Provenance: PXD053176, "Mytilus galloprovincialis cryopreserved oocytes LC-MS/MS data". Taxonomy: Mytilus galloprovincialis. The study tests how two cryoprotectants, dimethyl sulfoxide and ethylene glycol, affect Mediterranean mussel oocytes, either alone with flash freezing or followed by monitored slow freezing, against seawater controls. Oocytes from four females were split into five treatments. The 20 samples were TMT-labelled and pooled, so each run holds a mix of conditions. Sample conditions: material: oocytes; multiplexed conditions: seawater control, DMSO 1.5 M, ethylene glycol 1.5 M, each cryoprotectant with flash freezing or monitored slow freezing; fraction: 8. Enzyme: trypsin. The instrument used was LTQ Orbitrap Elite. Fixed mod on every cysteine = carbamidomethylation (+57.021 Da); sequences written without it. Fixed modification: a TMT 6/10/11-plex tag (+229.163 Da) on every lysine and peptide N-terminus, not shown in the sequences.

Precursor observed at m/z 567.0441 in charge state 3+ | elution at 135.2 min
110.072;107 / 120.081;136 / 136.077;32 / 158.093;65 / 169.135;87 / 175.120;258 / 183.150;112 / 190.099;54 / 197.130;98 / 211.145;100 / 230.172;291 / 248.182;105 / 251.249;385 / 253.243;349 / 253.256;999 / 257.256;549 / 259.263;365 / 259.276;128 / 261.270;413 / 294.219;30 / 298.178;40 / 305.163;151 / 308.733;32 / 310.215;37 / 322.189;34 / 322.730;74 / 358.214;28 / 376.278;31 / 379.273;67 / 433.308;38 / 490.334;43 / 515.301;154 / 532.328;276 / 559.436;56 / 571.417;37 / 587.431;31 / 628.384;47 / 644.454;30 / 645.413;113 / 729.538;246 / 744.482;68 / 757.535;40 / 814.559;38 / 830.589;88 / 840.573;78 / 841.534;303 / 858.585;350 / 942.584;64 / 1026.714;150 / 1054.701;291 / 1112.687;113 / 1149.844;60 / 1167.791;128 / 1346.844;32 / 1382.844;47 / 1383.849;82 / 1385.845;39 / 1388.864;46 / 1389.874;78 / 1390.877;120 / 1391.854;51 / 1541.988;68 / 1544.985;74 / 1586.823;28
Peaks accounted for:
y(1) 175.120
y(2) 322.189
y(4) 532.328
y(5) 645.413
y(6) 744.482
y(7) 841.534
y(8) 942.584
y(10) 1112.687
b(1) 587.431
b(1)++ 294.219
b(2) 644.454
b(2)++ 322.730
b(3) 757.535
b(3)++ 379.273
b(4) 858.585
b(6) 1054.701
b(7) 1167.791
y(1)-NH3 158.093
y(2)-NH3 305.163
y(4)-NH3 515.301
y(5)-NH3 628.384
b(4)-H2O 840.573
a(1) 559.436
a(3) 729.538
a(4) 830.589
a(6) 1026.714
internal TPV 298.178
internal PVL 310.215
internal PIF 358.214
immonium F 120.081
intact tag 230.172
Interpretation: KGITPVLPIFR, very strong
Modifications: only the fixed ones | Molecular formula: C76[13C]8H141N17[15N]2O17 | Bonds covered: 9 of 10 | Observed mass: 1698.110 Da | Stretches of unproven order: P8-I9